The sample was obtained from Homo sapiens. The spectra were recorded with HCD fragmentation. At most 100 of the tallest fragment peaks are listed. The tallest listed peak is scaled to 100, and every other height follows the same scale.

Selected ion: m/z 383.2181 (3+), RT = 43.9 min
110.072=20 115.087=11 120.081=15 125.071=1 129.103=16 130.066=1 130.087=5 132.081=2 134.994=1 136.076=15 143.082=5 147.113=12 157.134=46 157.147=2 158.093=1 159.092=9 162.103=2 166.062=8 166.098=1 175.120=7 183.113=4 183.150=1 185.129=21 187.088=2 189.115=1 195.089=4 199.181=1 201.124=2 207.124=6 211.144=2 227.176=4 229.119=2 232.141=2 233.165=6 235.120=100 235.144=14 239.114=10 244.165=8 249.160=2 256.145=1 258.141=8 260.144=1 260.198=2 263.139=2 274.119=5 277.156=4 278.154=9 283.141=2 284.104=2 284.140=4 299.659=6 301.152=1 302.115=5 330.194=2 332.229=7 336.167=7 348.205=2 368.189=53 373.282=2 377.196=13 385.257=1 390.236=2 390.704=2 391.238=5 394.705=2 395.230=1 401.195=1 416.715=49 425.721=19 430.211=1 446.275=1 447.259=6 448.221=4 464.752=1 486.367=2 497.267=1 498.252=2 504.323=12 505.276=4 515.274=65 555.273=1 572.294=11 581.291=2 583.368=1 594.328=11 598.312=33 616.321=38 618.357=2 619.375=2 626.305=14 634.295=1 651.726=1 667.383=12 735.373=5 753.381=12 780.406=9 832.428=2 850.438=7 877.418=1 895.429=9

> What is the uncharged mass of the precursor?
Evaluating 3 × (m/z − 1.00728) gives 1146.632 Da.

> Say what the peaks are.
{"175.120": "y1 +R", "232.141": "y2 +G", "515.274": "y4 +PW", "258.141": "y4++", "616.321": "y5 +T", "753.381": "y6 +H", "377.196": "y6++", "850.438": "y7 +P", "425.721": "y7++", "185.129": "b2 +LA", "158.093": "y1-NH3", "401.195": "y3-NH3", "497.267": "y4-H2O", "498.252": "y4-NH3", "598.312": "y5-H2O", "299.659": "y5-H2O++", "735.373": "y6-H2O", "368.189": "y6-H2O++", "832.428": "y7-H2O", "416.715": "y7-H2O++", "157.134": "a2", "183.150": "int. IP-CO", "207.124": "int. PH-CO", "211.144": "int. IP", "235.120": "int. PH", "239.114": "int. HT", "256.145": "int. PW-CO", "284.140": "int. PW", "336.167": "int. PHT", "348.205": "int. IPH", "110.072": "immonium H", "159.092": "immonium W"}

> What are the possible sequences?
{"LAIPHTPWGR": "high"}

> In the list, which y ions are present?
y1, y2, y4, y5, y6 and y7.

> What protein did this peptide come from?
Protein phosphatase 1 regulatory subunit 15A (PPP1R15A, O75807), residues 68 to 77.

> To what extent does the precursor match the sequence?
Calculated m/z: 383.2172; error: +2.3 ppm.

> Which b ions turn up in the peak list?
b2.